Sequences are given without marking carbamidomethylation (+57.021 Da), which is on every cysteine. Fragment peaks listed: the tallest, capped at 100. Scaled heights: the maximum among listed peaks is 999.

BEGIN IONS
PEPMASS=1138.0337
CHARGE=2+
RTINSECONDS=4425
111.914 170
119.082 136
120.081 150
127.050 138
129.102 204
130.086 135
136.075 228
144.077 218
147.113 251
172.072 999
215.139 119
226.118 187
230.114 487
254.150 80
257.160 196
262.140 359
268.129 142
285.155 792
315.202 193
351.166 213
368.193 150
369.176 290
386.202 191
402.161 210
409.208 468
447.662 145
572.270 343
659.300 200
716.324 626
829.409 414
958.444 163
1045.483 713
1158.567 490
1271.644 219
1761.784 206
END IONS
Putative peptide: NGITQGDCSAIISELGSYFDK - near certain, 99%
Molecular formula: C97H151N25O36S
Calculated monoisotopic mass: 2274.0474 Da
Matched intensity: 88%
Bond coverage: 15 of 20
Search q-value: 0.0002
Measured neutral mass: 2274.053 Da
Explained peaks: 172.07 = b2, 285.16 = b3, 1045.48 = y9, 716.32 = y6, 1158.57 = y10, 230.11 = int. TQ, 409.21 = y3, 829.41 = y7, 262.14 = y2, 572.27 = y4, 369.18 = b4-NH3, 147.11 = y1, 136.08 = immonium Y, 1271.64 = y11, 144.08 = a2, 402.16 = int. TQGD, 1761.78 = y16, 129.10 = y1-H2O, 659.30 = y5, 257.16 = a3, 386.20 = b4, 958.44 = y8, 120.08 = immonium F, 368.19 = b4-H2O, 268.13 = b3-NH3, 130.09 = y1-NH3, 215.14 = int. IT

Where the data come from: Organism: Synechococcus elongatus PCC 7942 = FACHB-805. Recorded for this sample: strain: PCC 7942; material: isolated thylakoid membranes; genotype: wild type; medium: BG11; treatment: growth light (40 µmol photons m-2 s-1); time: 14 days. The sample was digested using trypsin. Run on Q Exactive.